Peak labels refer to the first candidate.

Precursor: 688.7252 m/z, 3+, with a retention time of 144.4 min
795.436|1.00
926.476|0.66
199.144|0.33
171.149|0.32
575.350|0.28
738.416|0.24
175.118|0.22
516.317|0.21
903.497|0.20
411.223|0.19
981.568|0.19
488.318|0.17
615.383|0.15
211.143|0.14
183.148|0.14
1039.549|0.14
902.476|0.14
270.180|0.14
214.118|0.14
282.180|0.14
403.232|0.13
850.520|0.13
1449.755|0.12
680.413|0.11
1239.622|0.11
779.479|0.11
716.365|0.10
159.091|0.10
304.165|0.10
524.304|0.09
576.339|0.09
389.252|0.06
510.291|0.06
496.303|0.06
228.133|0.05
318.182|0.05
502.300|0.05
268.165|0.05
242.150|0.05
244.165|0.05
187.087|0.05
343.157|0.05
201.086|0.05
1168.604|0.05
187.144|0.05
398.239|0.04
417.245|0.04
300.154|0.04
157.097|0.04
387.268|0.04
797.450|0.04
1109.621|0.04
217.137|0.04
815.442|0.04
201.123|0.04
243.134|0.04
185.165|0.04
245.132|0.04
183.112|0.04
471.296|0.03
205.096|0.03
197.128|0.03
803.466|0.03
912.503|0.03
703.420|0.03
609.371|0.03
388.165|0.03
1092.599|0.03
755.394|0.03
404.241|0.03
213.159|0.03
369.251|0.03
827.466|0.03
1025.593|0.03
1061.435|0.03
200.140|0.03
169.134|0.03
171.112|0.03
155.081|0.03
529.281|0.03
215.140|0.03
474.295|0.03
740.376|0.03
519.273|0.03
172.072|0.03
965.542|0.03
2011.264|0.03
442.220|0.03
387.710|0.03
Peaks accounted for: 169.13 int VP-CO | 171.11 int IG | 171.15 a(2) | 175.12 y(1) | 183.11 int TV-H2O | 183.15 int PL-CO | 185.17 int VI-CO | 197.13 int VP | 199.14 b(2) | 201.09 int AE | 201.12 int TV | 205.10 int GF | 211.14 int PL | 213.16 int VI | 215.14 int EI-CO | 217.14 int IM-CO | 243.13 int EI | 245.13 int IM | 270.18 int VIG | 282.18 int PLA | 304.17 int GFV | 318.18 int IGF | 369.25 b(4) | 387.27 y(3) | 411.22 int PLAE | 471.30 y(4)-NH3 | 488.32 y(4) | 516.32 b(5) | 524.30 int PLAEI | 575.35 y(5) | 615.38 b(6) | 738.42 y(6) | 795.44 y(7) | 926.48 y(8) | 1025.59 b(10) | 1039.55 y(9) | 1168.60 y(10) | 1239.62 y(11) | 1449.76 y(13)
Candidate peptides:
* VVIGFVPLAEIMGYSTVLR (0.99)
Calculated monoisotopic mass: 2063.1489 Da; Taxon: Homo sapiens; Observed mass: 2063.154 Da; Order taken from the database: I3-G4, P7-L8, V17-L18

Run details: organism=Homo sapiens. Conditions of this sample: material: primary meningeal cells; extract: tryptic digest, total proteome. Protein digestion was performed with trypsin. Instrument used: Q Exactive HF.